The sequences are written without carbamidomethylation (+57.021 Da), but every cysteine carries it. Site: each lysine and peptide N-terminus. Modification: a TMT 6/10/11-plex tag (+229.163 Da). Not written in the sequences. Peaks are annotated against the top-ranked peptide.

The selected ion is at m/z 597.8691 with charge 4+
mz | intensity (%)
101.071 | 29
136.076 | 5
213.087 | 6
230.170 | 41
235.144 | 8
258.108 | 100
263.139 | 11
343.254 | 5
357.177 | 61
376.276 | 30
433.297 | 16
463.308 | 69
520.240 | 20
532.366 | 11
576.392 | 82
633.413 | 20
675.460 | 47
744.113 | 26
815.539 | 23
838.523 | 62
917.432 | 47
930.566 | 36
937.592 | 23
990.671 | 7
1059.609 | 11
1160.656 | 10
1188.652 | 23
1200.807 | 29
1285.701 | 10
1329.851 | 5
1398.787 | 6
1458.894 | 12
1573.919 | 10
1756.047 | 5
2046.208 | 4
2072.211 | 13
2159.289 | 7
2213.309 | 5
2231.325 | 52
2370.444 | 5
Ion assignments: 230.170 is intact tag | 343.254 is b(1) | 376.276 is y(1) | 433.297 is y(2) | 532.366 is y(3) | 633.413 is y(4) | 815.539 is b(3) | 930.566 is b(4) | 990.671 is y(5) | 1059.609 is b(5) | 1160.656 is a(6) | 1188.652 is b(6) | 1200.807 is y(7) | 1285.701 is b(7) | 1329.851 is y(8) | 1398.787 is b(8) | 1458.894 is y(9) | 1573.919 is y(10) | 1756.047 is b(9) | 2046.208 is y(12)
Top hit: IKDDEEPIKTVGK
Estimated probability: 99%
Molecular formula: C96[13C]16H190N20[15N]4O31
Monoisotopic mass: 2387.4447 Da
Mass error: +1.1 ppm
Backbone bonds with an ion: 11 of 12
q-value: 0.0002
Measured neutral mass: 2387.447 Da

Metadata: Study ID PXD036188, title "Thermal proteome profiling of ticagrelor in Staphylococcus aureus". The biological material was derived from Staphylococcus aureus. Two-dimensional thermal proteome profiling (temperature and ticagrelor concentration) was used to find proteins whose stability or abundance changes when Staphylococcus aureus lysate or live cells are exposed to the antiplatelet drug ticagrelor. This was part of a study of drug combinations in Gram-positive bacteria, where ticagrelor synergised with cationic antibiotics. Sample conditions: tmt mix: ticagrelor doses and temperatures (2D thermal proteome profiling). The peptides come from proteins digested with trypsin. Acquired on Q Exactive.